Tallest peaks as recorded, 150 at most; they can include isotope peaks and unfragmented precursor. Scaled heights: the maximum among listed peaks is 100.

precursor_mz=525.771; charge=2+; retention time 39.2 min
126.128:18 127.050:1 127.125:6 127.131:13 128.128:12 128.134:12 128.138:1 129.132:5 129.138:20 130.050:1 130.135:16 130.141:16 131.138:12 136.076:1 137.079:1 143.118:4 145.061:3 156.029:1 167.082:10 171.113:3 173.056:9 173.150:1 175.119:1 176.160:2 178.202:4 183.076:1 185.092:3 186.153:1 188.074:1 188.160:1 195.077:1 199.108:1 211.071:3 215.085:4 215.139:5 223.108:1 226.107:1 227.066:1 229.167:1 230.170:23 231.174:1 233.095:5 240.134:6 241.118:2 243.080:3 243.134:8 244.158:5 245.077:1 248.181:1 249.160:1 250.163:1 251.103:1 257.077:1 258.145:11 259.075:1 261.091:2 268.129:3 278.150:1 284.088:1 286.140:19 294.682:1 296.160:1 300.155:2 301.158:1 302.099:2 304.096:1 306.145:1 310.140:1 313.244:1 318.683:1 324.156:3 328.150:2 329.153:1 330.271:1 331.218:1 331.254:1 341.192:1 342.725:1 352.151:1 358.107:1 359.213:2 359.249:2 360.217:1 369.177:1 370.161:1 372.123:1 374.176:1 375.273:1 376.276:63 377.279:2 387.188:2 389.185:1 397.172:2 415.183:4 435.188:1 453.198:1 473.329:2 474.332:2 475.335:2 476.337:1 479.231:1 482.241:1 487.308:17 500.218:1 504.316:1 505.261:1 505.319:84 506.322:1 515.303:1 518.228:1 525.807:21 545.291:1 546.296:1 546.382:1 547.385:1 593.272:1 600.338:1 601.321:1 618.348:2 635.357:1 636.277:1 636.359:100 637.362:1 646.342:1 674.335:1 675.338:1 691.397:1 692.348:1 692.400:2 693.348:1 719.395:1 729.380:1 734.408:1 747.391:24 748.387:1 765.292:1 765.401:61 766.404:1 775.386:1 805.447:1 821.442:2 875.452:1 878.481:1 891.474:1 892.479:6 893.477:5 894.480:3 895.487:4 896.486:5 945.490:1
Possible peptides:
- DGLEMEK(tmt): 98%
Mods: a TMT 6/10/11-plex tag on K7; Chemical formula: C41[13C]4H76N9[15N]O16S; Theoretical neutral mass: 1049.5266 Da; Backbone bonds with an ion: 5 of 6; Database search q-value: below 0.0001; Organism: Mus musculus; Residues whose order the peaks leave open: D1-G2
Peak assignments: 376.276 -> y_1, 505.319 -> y_2, 636.359 -> y_3, 765.401 -> y_4, 878.481 -> y_5, 173.056 -> b_2, 286.140 -> b_3, 415.183 -> b_4, 359.249 -> y_1-NH3, 487.308 -> y_2-H2O, 618.348 -> y_3-H2O, 747.391 -> y_4-H2O, 268.129 -> b_3-H2O, 397.172 -> b_4-H2O, 145.061 -> a_2, 258.145 -> a_3, 387.188 -> a_4, 143.118 -> int. GL-CO, 171.113 -> int. GL, 215.139 -> int. LE-CO, 233.095 -> int. EM-CO, 243.080 -> int. EM-H2O, 243.134 -> int. LE, 261.091 -> int. EM, 300.155 -> int. GLE, 374.176 -> int. LEM, 230.170 -> intact tag, 126.128 -> reporter, 127.125 -> reporter, 127.131 -> reporter, 128.128 -> reporter, 128.134 -> reporter, 128.138 -> reporter, 129.132 -> reporter, 129.138 -> reporter, 130.135 -> reporter, 130.141 -> reporter, 131.138 -> reporter, 231.174 -> intact tag isotope, 377.279 -> y_1 isotope, 506.322 -> y_2 isotope, 637.362 -> y_3 isotope, 766.404 -> y_4 isotope

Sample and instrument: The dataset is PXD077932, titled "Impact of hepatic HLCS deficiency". The sample material stems from Mus musculus. Conditions of this sample: run type: fraction series; material: liver; genotype: Hlcs floxed; time: 24 h fasted; tmt mix: eGFP-injected control and iCre-injected Hlcs liver knockout; fraction: 13. The digesting enzyme was trypsin. Recorded with HCD fragmentation (instrument: Orbitrap Fusion Lumos).